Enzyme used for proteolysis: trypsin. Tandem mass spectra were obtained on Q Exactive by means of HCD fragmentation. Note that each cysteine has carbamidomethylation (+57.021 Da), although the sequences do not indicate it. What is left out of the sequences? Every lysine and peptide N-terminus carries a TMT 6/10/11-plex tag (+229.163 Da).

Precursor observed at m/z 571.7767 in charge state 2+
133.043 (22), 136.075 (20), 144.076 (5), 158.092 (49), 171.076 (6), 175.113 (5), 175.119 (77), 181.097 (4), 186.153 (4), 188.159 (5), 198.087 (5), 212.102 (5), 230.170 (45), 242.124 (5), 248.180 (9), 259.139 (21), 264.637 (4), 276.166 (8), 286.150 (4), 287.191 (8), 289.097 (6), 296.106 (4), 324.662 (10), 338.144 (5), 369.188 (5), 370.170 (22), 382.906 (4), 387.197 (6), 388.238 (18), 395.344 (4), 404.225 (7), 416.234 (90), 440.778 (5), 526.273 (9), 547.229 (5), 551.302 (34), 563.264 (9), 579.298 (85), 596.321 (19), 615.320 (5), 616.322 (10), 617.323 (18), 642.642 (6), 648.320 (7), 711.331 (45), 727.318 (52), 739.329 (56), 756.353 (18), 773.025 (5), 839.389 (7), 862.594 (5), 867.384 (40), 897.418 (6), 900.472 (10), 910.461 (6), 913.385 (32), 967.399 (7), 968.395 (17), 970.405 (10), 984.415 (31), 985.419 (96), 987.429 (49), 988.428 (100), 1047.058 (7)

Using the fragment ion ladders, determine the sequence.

The uncharged mass of the precursor at m/z 571.7767 (2+) is 1141.539 Da.

Stepping through the y ions from the C-terminus, beginning from water plus a proton (19.018):
y1 175.119: +156.101 = R
y2 276.166: +101.047 = T
y3 404.225: +128.059 = Q
y5 727.318: +323.093 = a gap consistent with C(+57.02) + Y
The whole peptide (MH+) lies 415.23 above the last y ion, matching a gap consistent with W, or A + D, or E + G, after taking off the terminal +229.16

The b-ion series, read from the N-terminus, with a start of 1.007 (one proton):
b1 287.191: +286.184 = G with the terminal +229.16
b2 416.234: +129.043 = E
b3 579.298: +163.064 = Y
b4 739.329: +160.031 = C(+57.02)
b5 867.384: +128.055 = Q
Remaining mass between the last b ion and MH+ - H2O: 257.15 = a gap consistent with R + T

Result: GEYCQTR, 1141.539 Da (calculated).

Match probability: 99%
Marked peaks: 175.12 -> y1, 276.17 -> y2, 404.23 -> y3, 727.32 -> y5, 287.19 -> b1, 416.23 -> b2, 579.30 -> b3, 739.33 -> b4, 867.38 -> b5, 158.09 -> y1-17, 259.14 -> y2-17, 387.20 -> y3-17, 547.23 -> y4-17, 388.24 -> a2, 551.30 -> a3, 711.33 -> a4, 839.39 -> a5, 563.26 -> prec-17(2+), 289.10 -> internal CQ, 133.04 -> imm(C(cam)), 136.08 -> imm(Y), 230.17 -> cleaved tag